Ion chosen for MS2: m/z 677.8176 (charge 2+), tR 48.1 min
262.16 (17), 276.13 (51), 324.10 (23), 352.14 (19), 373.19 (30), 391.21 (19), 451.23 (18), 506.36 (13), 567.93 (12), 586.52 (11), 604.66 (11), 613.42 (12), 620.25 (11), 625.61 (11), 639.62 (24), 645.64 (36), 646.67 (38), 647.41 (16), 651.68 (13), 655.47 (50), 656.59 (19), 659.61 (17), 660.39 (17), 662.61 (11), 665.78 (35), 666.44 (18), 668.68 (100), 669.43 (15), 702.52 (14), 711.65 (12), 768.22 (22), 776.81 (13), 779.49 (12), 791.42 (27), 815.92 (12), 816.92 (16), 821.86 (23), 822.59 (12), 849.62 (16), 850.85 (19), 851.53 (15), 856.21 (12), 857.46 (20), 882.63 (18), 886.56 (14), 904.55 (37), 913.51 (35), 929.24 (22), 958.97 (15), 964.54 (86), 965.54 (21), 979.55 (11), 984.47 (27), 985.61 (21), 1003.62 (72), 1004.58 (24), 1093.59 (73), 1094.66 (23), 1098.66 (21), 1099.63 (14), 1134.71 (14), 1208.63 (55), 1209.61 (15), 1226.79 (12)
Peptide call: [Carbamidomethyl]-YMVIREDEDK (strong)
PTMs: carbamidomethylation on the N-terminus
Calculated monoisotopic mass: 1353.6235 Da
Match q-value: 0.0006
Protein's organism: Staphylococcus aureus
Explained peaks:
ion	m/z
y2	262.16
b2	352.14
y3	391.21
b3	451.23
y4	506.36
y9++	567.93
parent-H2O++	668.68
b5-H2O	702.52
y6	791.42
b6	849.62
y7-H2O	886.56
y7	904.55
b7	964.54
b7 isotope	965.54
y8	1003.62
y8 isotope	1004.58
b8	1093.59
b8 isotope	1094.66
y9	1134.71
b9	1208.63
b9 isotope	1209.61

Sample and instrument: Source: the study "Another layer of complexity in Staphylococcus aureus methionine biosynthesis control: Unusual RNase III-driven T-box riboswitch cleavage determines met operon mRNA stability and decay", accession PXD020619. Species: Staphylococcus aureus subsp. aureus str. Newman. The sample: strain: Newman; material: cells; medium: chemically defined medium without methionine; treatment: methionine addition after methionine deprivation; dose: 10 mM methionine; time: 240 min after methionine addition; method: Orbitrap Elite, label-free. Cleavage enzyme: trypsin. Precursor fragmentation: CID. Fragment m/z values are accurate only to about 0.5.